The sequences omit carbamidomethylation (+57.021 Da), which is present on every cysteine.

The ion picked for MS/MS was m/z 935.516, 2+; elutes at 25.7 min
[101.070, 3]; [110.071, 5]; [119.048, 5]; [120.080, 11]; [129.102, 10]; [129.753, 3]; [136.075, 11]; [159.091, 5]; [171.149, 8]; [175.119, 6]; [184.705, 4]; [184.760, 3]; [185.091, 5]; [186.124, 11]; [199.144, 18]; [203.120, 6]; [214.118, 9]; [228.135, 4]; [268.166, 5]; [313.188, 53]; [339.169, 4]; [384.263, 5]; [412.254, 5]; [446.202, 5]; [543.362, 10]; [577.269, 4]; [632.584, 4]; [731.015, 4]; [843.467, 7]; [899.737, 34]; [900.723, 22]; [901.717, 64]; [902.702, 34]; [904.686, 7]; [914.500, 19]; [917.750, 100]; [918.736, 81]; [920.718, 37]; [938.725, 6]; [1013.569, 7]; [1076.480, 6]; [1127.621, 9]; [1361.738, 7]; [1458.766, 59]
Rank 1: VVNVPSFNVAANDVVAVR
ID confidence: very strong
Modified residues: none; Formula: C83H136N24O25; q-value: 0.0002; Order not fixed by the main ion series: S6-F7, A11-D13, V14-V17
Peak identities: imm(F) 120.080; a2 171.149; y1 175.119; b2 199.144; b3 313.188; a4 384.263; b4 412.254; PSFN internal 446.202; y5 543.362; y8 843.467; y9 914.500; y10 1013.569; y11 1127.621; y13 1361.738; y14 1458.766

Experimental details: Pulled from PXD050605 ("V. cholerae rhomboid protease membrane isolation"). Derived from Vibrio cholerae O1 biovar El Tor str. N16961. Cells lysed by French Press, membranes pelleted by ultracentrifugation, SDS-PAGE gel cut into 10 bands, in-gel trypsin digestion, nanoLC-MS/MS on Orbitrap Fusion Lumos, data-dependent acquisition. Sample conditions: strain: N16961; material: membrane fraction; fraction: gel band 10. The protease here was trypsin. The mass spectrometer used for acquisition was Orbitrap Fusion Lumos.